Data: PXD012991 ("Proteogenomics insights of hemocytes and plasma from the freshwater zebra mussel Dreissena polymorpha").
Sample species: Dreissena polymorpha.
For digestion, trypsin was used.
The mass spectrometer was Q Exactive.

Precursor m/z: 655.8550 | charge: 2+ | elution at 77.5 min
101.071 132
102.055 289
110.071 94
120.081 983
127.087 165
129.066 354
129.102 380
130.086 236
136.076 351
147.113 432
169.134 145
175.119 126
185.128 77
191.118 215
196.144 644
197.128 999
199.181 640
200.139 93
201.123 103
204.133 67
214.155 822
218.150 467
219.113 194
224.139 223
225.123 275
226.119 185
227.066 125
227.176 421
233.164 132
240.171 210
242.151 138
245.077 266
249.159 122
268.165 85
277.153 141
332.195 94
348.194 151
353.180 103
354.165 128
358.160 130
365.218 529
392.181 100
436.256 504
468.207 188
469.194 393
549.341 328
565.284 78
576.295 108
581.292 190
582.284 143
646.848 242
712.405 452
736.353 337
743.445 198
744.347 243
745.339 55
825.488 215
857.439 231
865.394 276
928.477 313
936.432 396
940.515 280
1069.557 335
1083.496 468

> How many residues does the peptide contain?
11 residues long.

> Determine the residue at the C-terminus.
Lysine, symbol K.

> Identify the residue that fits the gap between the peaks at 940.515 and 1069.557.
The interval measures 129.042 and matches glutamate (E), residue mass 129.043.

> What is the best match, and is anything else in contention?
QIEDLYLAFAK
ID confidence: high
Other possibilities: none

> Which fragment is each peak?
120.081: imm(F)
214.155: a2
365.218: y3
436.256: y4
218.150: y2
712.405: y6
147.113: y1
469.194: b4-NH3
129.102: y1-H2O
136.076: imm(Y)
1069.557: y9
549.341: y5
928.477: b8-H2O
102.055: imm(E)
940.515: y8
225.123: b2-NH3
245.077: int(ED)
646.848: precursor-H2O++
130.086: y1-NH3
857.439: b7-H2O
224.139: b2-H2O
191.118: int(AF-CO)
825.488: y7
219.113: int(AF)
581.292: b5-H2O
468.207: b4-H2O
348.194: y3-NH3
582.284: b5-NH3
277.153: int(LY)
242.151: b2
101.071: a1
358.160: int(IED)
354.165: b3-NH3
227.066: int(ED-H2O)
249.159: int(LY-CO)
353.180: b3-H2O
201.123: y2-NH3
392.181: int(DLY)
332.195: int(LAF)
200.139: y2-H2O
185.128: int(LA)
745.339: b6-NH3

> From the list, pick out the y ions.
y1, y2, y3, y4, y5, y6, y7, y8 and y9.